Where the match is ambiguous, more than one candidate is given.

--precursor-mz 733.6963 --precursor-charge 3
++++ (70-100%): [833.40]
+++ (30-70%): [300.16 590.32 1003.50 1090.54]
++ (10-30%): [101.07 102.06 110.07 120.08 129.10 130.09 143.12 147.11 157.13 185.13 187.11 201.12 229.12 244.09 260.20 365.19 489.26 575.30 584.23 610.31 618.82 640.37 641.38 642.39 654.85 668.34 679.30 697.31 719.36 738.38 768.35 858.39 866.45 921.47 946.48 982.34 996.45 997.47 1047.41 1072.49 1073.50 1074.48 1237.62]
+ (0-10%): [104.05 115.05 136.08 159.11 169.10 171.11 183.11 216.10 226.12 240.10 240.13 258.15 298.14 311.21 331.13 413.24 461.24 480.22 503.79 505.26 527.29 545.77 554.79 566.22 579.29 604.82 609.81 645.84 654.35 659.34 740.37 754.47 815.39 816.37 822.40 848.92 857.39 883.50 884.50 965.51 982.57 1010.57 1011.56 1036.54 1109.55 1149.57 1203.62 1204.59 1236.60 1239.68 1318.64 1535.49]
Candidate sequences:
#1 GGEDGPAIAIDLSGINETNDLK (99%)
Chemical formula: C92H151N25O37; Calculated monoisotopic mass: 2198.0703 Da; Error: -1.5 ppm; Matched intensity: 48%; Bonds covered: 16 of 21; Precursor neutral mass: 2198.067 Da
Assignments: 833.40 (y7) | 1003.50 (y9) | 1090.54 (y10) | 590.32 (y5) | 300.16 (AID internal) | 147.11 (y1) | 102.06 (E immonium) | 1073.50 (y10-NH3) | 697.31 (b8) | 719.36 (y6) | 996.45 (b11) | 768.35 (b9) | 129.10 (y1-H2O) | 260.20 (y2) | 244.09 (b3) | 130.09 (y1-NH3) | 584.23 (b7) | 489.26 (y4) | 946.48 (y8) | 679.30 (b8-H2O) | 566.22 (b7-H2O) | 115.05 (b2) | 216.10 (a3) | 1318.64 (y12) | 816.37 (y7-NH3) | 545.77 (y10²⁺) | 1203.62 (y11) | 331.13 (TND internal) | 226.12 (GPA internal) | 240.13 (LSG-H2O internal) | 815.39 (y7-H2O) | 1109.55 (b12) | 258.15 (LSG internal) | 413.24 (IAID internal)

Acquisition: The sample material stems from Homo sapiens. Sample conditions: method: Q Exactive, LC-MS/MS. Digestion protease: trypsin. Ion dissociation was performed by HCD.